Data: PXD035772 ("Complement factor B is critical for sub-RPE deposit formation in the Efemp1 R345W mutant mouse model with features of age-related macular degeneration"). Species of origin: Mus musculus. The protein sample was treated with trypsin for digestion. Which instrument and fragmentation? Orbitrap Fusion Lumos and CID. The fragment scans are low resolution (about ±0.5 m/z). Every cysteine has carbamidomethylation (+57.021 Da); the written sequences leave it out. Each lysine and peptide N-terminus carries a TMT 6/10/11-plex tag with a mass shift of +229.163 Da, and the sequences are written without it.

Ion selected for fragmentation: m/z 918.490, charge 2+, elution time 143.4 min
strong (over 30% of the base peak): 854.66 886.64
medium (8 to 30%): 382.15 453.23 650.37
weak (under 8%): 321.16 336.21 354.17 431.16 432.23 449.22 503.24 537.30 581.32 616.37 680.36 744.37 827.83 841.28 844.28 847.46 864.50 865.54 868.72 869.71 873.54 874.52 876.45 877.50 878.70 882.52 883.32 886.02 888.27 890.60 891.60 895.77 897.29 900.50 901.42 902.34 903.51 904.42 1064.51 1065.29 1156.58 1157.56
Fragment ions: 1156.58 y10 | 680.36 b4 | 1157.56 y10 13C
Leading candidate: M(+15.99)M(+15.99)GVPLQCSALLVR (60%)
Measured neutral mass: 1834.965 Da